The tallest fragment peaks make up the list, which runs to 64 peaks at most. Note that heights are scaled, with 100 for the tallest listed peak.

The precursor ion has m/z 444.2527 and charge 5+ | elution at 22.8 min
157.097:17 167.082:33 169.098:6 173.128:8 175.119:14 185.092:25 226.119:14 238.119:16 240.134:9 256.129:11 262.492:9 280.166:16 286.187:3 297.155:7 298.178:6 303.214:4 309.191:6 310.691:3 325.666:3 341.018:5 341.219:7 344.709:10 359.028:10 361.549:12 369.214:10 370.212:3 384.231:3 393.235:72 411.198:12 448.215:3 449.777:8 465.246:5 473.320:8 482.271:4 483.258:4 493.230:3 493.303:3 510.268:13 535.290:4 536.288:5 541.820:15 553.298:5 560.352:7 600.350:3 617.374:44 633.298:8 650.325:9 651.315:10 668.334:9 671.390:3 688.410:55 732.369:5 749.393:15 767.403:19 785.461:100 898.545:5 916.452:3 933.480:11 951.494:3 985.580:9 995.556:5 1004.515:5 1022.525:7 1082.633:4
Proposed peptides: {"EKPQANVPSALPSLPAGSGLKR": "99%"}
Elemental formula: C97H165N29O30; Calculated monoisotopic mass: 2216.2277 Da; Mass error: -0.3 ppm; Protein: Craniofacial development protein 1 (CFDP1, Q9UEE9); Location: 199-220; Taxon: Homo sapiens; Stretches of unproven order: E1-Q4, A5-N6, P8-S9, G19-L20
Peak identities: 175.119 [y1]; 303.214 [y2]; 473.320 [y4]; 560.352 [y5]; 617.374 [y6]; 309.191 [y6²⁺]; 688.410 [y7]; 344.709 [y7²⁺]; 785.461 [y8]; 393.235 [y8²⁺]; 262.492 [y8³⁺]; 898.545 [y9]; 449.777 [y9²⁺]; 985.580 [y10]; 1082.633 [y11]; 541.820 [y11²⁺]; 361.549 [y11³⁺]; 483.258 [b4]; 668.334 [b6]; 767.403 [b7]; 951.494 [b9]; 1022.525 [b10]; 286.187 [y2-NH3]; 600.350 [y6-NH3]; 671.390 [y7-NH3]; 384.231 [y8-H2O²⁺]; 240.134 [b2-H2O]; 169.098 [b3-H2O²⁺]; 465.246 [b4-H2O]; 536.288 [b5-H2O]; 650.325 [b6-H2O]; 651.315 [b6-NH3]; 325.666 [b6-H2O²⁺]; 749.393 [b7-H2O]; 933.480 [b9-H2O]; 1004.515 [b10-H2O]; 157.097 [PS-CO internal]; 167.082 [PS-H2O internal]; 185.092 [PS internal]; 226.119 [PQ internal]; 238.119 [PSA-H2O internal]; 256.129 [PSA internal]; 280.166 [LPS-H2O internal]; 297.155 [PQA internal]; 298.178 [LPS internal]; 369.214 [PSAL internal]; 411.198 [PQAN internal]; 510.268 [PQANV internal]; 553.298 [PSALPS internal]

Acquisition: Species: Homo sapiens. Bcnt protein (in vitro CBP-acetylated or purified from cells) digested with trypsin or Asp-N; LC-MS/MS on Q Exactive for phosphorylation and acetylation site mapping. Experimental condition: method: trypsin digestion; ptm analysed: phosphorylation. The peptides come from proteins digested with trypsin. Which fragmentation method? HCD.